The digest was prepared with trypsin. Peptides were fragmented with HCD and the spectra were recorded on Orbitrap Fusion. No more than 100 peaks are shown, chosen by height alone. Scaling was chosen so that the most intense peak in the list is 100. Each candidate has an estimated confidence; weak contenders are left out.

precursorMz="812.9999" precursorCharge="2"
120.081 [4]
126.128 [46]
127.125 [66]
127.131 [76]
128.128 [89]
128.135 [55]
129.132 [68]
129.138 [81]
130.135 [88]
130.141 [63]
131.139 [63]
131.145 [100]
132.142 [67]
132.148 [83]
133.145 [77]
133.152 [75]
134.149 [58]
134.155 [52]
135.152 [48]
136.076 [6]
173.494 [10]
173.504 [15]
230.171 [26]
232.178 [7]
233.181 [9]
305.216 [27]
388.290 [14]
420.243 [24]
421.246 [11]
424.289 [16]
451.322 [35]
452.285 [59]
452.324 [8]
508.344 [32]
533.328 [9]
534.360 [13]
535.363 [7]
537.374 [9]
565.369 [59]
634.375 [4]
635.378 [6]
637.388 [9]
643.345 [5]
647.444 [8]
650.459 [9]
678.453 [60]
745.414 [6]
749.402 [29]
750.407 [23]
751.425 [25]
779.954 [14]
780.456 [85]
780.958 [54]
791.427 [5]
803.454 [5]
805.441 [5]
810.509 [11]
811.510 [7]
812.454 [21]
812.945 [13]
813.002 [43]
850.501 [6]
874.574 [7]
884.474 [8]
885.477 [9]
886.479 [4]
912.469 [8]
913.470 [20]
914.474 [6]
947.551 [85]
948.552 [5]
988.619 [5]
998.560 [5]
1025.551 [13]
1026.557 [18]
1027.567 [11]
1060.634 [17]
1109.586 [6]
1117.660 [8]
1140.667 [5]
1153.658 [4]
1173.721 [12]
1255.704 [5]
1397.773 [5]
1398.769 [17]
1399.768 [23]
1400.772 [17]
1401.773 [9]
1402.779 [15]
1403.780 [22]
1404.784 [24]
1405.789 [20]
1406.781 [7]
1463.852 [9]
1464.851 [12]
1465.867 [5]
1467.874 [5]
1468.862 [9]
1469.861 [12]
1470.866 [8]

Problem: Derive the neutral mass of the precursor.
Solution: A neutral mass of 1623.985 Da follows from (m/z − 1.00728) × 2.

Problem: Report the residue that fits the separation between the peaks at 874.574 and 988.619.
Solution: The spacing comes out at 114.045. That corresponds to asparagine (N), residue mass 114.043.

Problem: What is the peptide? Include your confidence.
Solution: [TMTpro]-FILPVNEGK[TMTpro], 0.99

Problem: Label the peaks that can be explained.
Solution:
  451.32 y1
  508.34 y2
  637.39 y3
  751.43 y4
  850.50 y5
  947.55 y6
  1060.63 y7
  1173.72 y8
  452.29 b1
  565.37 b2
  678.45 b3
  874.57 b5
  988.62 b6
  1117.66 b7
  424.29 a1
  537.37 a2
  650.46 a3
  813.00 precursor²⁺
  120.08 immonium F
  305.22 cleaved tag
  126.13 reporter ion
  127.13 reporter ion
  127.13 reporter ion
  128.13 reporter ion
  128.14 reporter ion
  129.13 reporter ion
  129.14 reporter ion
  130.14 reporter ion
  130.14 reporter ion
  131.14 reporter ion
  131.15 reporter ion
  132.14 reporter ion
  132.15 reporter ion
  133.15 reporter ion
  133.15 reporter ion
  134.15 reporter ion
  134.16 reporter ion
  135.15 reporter ion
  452.32 y1+i
  948.55 y6+i

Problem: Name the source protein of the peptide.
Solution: Ribosome maturation protein SBDS (Sbds, P70122), residues 176 to 184.

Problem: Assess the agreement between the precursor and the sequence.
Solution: A theoretical m/z of 812.9995 puts the error at +0.4 ppm.

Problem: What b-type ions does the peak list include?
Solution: b1, b2, b3, b5, b6 and b7.